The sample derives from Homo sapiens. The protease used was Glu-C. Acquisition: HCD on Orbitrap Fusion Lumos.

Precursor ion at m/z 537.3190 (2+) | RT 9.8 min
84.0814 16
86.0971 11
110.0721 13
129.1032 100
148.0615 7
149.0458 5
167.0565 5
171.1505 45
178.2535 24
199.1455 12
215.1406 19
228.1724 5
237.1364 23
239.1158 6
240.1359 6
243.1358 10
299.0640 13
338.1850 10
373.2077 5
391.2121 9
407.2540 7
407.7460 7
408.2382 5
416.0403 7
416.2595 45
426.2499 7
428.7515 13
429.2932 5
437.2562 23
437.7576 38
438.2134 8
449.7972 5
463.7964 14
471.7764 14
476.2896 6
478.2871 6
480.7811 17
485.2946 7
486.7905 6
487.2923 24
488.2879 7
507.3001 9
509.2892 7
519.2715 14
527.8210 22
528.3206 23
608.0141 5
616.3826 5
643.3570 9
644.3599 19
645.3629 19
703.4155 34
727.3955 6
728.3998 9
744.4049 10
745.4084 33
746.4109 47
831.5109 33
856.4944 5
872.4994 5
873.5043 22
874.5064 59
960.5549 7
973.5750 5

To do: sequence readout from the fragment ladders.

Precursor m/z 537.3190, charge 2+, neutral mass 1072.623 Da.

Take water plus a proton (19.018) as the start and read the y series from the C-terminus:
y1 148.0615: +129.0437 = E
y 488.2879: +340.2264 = a gap of unknown composition
y 616.3826: +128.0947 = K
y 703.4155: +87.0329 = S
y 831.5109: +128.0954 = K
y 960.5549: +129.0440 = E
Last y ion to whole peptide (MH+): 113.08 = L/I

That gives LEKSK{340.2264}E; these steps do not settle the rest. Mass does not tell L from I, so L stands for either.

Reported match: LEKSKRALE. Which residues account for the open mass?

RAL weighs 340.222, for the gap of 340.2264.
Peptide mass: 1072.624 Da (calculated).

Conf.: near certain, 99%
Annotation:
- y7++, 416.26
- y6, 703.42
- y7, 831.51
- precursor-H2O++, 528.32
- a2, 215.14
- y8++, 480.78
- Imm-K-NH3, 84.08
- y8-H2O++, 471.78
- b8++, 463.80
- Imm-L/I, 86.10
- b2, 243.14
- b7++, 407.25
- y4, 488.29
- y1, 148.06
- y8, 960.55
- y7-NH3++, 407.75
- y5, 616.38